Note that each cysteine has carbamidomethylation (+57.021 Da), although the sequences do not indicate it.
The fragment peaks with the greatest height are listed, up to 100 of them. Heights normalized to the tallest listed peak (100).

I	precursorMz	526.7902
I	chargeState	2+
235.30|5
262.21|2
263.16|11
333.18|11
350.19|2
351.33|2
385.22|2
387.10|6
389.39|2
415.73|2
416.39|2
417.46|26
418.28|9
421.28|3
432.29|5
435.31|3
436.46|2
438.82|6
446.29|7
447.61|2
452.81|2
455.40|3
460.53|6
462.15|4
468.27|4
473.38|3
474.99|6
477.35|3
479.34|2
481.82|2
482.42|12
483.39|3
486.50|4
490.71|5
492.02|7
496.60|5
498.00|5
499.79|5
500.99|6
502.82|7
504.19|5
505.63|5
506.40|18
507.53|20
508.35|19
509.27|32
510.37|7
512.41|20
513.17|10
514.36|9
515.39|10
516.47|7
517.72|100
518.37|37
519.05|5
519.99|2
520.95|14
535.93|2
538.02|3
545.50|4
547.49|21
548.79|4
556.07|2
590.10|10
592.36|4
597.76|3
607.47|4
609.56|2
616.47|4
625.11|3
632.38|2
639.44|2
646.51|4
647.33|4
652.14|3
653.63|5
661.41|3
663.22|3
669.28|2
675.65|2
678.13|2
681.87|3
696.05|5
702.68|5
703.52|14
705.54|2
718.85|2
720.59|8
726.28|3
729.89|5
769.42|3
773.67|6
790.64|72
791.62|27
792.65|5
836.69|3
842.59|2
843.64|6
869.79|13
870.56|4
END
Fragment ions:
a2+: 235.30
y2+: 262.21
b2+: 263.16
y3+: 333.18
b4-H2O+: 389.39
b5+: 506.40
precursor-H2O++: 517.72
y5+: 547.49
b6+: 607.47
y6+: 646.51
y7+: 703.52
b7+: 720.59
y8+: 790.64
Possible sequences:
1. VYSGVTIASR (prob. 99%)
Molecular formula: C46H77N13O15; Calculated mass: 1051.5662 Da; Intensity explained: 33%; Taxon: Selaginella moellendorffii; Observed mass: 1051.566 Da; Order not shown by the fragments: V1-Y2, S9-R10

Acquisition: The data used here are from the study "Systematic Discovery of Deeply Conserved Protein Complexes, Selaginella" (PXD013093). The sample originates from Selaginella moellendorffii. The sample: run type: fraction series; material: green tissue; extract: native protein extract, size exclusion chromatography; fraction: SEC fraction 33. Protein cleavage by trypsin. The spectra were recorded on Orbitrap Fusion Lumos. Fragments were measured at unit resolution, so match them within 0.5 m/z.